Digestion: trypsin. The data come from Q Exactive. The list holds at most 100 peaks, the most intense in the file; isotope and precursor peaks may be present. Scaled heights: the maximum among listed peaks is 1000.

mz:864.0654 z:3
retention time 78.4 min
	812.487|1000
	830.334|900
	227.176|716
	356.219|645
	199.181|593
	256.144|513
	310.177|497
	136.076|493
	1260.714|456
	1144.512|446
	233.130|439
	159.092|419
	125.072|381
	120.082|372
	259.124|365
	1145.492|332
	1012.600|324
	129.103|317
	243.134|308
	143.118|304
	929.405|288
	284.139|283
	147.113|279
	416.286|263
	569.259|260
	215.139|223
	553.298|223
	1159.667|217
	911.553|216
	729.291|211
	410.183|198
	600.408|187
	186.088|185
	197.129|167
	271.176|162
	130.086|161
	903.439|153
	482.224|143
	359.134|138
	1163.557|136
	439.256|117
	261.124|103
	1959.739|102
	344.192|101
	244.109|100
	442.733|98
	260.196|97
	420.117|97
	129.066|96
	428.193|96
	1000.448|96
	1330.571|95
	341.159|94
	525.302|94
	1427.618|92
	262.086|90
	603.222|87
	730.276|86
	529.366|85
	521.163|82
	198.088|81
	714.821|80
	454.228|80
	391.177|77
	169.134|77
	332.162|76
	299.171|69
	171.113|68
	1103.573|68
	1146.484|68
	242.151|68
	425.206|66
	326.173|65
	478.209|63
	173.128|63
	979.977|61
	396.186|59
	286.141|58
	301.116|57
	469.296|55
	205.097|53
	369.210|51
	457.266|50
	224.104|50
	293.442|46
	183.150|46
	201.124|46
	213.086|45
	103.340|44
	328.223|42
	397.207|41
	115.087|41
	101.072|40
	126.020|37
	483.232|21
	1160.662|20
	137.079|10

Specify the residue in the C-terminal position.
K, lysine.

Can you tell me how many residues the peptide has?
24 residues.

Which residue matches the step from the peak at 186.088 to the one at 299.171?
Spacing 113.083 -> leucine or isoleucine (L/I), residue mass 113.084.

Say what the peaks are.
- y1 +K, 147.113
- y2 +Y, 310.177
- y3 +D, 425.206
- y4 +G, 482.224
- y5 +S, 569.259
- y6 +C(+57.02), 729.291
- y7 +T, 830.334
- y8 +V, 929.405
- y9 +A, 1000.448
- y11 +GS, 1144.512
- y12 +W, 1330.571
- y13 +P, 1427.618
- b2 +GA, 129.066
- b3 +G, 186.088
- b4 +I, 299.171
- b9, 903.439
- b11 +PY, 1163.557
- y1-H2O, 129.103
- y1-NH3, 130.086
- b5-H2O, 396.186
- a2, 101.072
- a4, 271.176
- internal AGI, 242.151
- internal GID, 286.141
- internal PWG, 341.159
- internal DWG, 359.134
- internal WGF, 391.177
- internal C(+57.02)SGD, 420.117
- internal PWGS, 428.193
- imm F, 120.082
- imm Y, 136.076
- imm W, 159.092
- imm Y iso1, 137.079
- y4 iso1, 483.232

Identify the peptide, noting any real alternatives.
GAGIDWGFVPYPWGSAVTC(+57.02)SGDYK
Match probability: 99%
Not ruled out: n/a
Probably co-isolated: ILEITFTVPDAIGVLK (2+), giving b2 227.176, y2 260.196, b3 356.219, y4 416.286, y6 600.408, y8 812.487, y9 911.553, y10 1012.600